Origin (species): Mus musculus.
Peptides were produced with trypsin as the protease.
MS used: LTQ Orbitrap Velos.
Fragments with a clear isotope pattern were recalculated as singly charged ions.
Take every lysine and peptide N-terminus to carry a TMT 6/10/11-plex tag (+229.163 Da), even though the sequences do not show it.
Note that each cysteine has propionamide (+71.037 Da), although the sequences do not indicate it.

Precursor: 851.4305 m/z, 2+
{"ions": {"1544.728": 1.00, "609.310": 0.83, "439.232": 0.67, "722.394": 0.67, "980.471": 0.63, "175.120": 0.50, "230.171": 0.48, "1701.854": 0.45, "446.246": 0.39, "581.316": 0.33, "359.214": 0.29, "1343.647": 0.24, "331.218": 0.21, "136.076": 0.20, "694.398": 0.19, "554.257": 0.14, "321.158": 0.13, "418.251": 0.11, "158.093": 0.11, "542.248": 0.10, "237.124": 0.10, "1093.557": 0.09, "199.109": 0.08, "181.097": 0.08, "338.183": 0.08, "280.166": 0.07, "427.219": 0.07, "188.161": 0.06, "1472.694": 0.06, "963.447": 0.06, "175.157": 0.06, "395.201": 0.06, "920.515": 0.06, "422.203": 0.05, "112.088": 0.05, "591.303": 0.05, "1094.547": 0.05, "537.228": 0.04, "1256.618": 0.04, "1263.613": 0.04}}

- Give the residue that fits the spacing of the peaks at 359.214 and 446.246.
  The interval measures 87.032 and matches serine (S), residue mass 87.032.

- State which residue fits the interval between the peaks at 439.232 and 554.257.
  Between the peaks lies a gap of 115.025, matching aspartate (D), for which the residue mass is 115.027.

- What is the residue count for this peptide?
  Its length is 12 residues.

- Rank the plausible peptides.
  {"ESYIPTVEDTYR": 0.99}

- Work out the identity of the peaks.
  609.31 -> b3, 439.23 -> y3, 722.39 -> b4, 980.47 -> y8, 175.12 -> y1, 230.17 -> cleaved tag, 1701.85 -> p, 446.25 -> b2, 581.32 -> a3, 359.21 -> b1, 1343.65 -> y11, 331.22 -> a1, 136.08 -> Imm-Y, 694.40 -> a4, 554.26 -> y4, 321.16 -> y2-NH3, 418.25 -> a2, 158.09 -> y1-NH3, 542.25 -> PTVED internal, 1093.56 -> y9, 199.11 -> PT internal, 181.10 -> PT-H2O internal, 338.18 -> y2, 427.22 -> PTVE internal, 963.45 -> y8-NH3, 422.20 -> y3-NH3, 112.09 -> Imm-R-NH3, 591.30 -> b3-H2O, 537.23 -> y4-NH3, 1256.62 -> y10

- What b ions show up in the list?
  b1, b2, b3 and b4.

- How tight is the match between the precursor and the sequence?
  With a calculated m/z of 851.4303, the error comes to +0.3 ppm.

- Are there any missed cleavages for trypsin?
  None.

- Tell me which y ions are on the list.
  y1, y2, y3, y4, y8, y9, y10 and y11.